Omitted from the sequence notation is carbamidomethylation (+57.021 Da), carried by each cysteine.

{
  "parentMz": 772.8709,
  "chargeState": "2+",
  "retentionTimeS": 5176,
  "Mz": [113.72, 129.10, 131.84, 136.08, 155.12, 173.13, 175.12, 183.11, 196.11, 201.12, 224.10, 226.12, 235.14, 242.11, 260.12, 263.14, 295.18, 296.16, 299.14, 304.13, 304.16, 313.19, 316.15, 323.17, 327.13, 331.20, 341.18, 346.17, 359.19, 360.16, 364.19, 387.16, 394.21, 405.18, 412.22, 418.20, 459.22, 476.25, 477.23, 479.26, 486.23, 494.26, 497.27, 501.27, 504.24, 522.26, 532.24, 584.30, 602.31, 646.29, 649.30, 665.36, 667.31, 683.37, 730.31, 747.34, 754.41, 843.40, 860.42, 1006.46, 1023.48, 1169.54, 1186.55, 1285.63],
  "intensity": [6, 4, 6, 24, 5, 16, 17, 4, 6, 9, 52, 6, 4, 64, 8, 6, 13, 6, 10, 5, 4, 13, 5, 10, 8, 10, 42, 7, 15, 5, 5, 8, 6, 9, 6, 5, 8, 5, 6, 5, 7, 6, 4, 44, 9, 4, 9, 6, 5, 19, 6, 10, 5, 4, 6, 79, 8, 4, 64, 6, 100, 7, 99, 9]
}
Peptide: GTTVYYITNNNER (prob. 0.99)
PTMs: none; Calculated mass: 1543.7267 Da; Mass error: +0.4 ppm; Cleavages seen: 10 of 12; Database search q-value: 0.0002; Measured neutral mass: 1543.727 Da; Residues whose order the peaks leave open: G1-T3
Interpreted peaks:
ion	m/z
y1 +R	175.12
y2 +E	304.16
y3 +N	418.20
y4 +N	532.24
y5 +N	646.29
y6 +T	747.34
y7 +I	860.42
y8 +Y	1023.48
y9 +Y	1186.55
b3 +GTT	260.12
b4 +V	359.19
b5 +Y	522.26
y6-NH3	730.31
y7-NH3	843.40
y8-NH3	1006.46
b3-H2O	242.11
b4-H2O	341.18
b5-H2O	504.24
b6-H2O	667.31
a4	331.20
a5	494.26
internal TV-CO	173.13
internal TV-H2O	183.11
internal TV	201.12
internal VY-CO	235.14
internal VY	263.14
internal YY-CO	299.14
internal YY	327.13
internal TVY-H2O	346.17
internal TVY	364.19
imm(Y)	136.08

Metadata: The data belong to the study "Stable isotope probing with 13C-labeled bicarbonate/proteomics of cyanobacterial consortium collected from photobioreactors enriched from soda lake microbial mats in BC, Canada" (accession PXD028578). organism=Phormidium sp. OSCR. Experimental condition: material: cell pellet; treatment: 13C-bicarbonate (2% 13C); setting: stirred photobioreactor, 16:8 h light:dark. The digesting enzyme was trypsin. The peptide ions were fragmented by HCD; the mass spectrometer was Q Exactive.